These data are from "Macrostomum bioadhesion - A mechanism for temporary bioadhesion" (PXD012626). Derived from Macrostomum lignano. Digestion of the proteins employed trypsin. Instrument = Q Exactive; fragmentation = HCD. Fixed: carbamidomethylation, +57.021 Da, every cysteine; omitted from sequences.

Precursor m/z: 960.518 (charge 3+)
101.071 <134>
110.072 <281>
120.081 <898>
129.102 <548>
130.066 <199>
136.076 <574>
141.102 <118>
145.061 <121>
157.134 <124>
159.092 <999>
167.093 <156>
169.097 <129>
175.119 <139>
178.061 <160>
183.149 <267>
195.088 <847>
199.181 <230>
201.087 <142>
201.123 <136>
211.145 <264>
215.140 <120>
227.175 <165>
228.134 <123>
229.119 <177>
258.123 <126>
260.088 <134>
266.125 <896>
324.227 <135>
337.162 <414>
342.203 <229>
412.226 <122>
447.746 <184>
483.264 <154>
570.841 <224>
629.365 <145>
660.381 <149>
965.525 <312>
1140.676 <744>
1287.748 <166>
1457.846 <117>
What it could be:
  GHAAPILYAAWAEAGLFPASELLNLRK (confidence 0.90)
PTMs: none; Elemental formula: C135H207N35O35; Explained intensity: 85%; Precursor neutral mass: 2878.532 Da; Residues whose order the peaks leave open: G1-H2, P5-L7, W11-A14, G15-L16, P18-K27
Fragment annotation: H immonium (110.072), F immonium (120.081), y1-H2O (129.102), Y immonium (136.076), internal-AP-CO (141.102), W immonium (159.092), a2 (167.093), internal-AP (169.097), internal-PI-CO (183.149), b2 (195.088), internal-IL-CO (199.181), internal-AE (201.087), internal-PI (211.145), internal-IL (227.175), internal-LN (228.134), internal-AW (258.123), b3 (266.125), internal-PIL (324.227), b4 (337.162), b8++ (412.226), b9++ (447.746), b10++ (483.264), y10++ (570.841), internal-PILYAA (629.365), b7 (660.381), b10 (965.525), y10 (1140.676), y11 (1287.748), y13 (1457.846)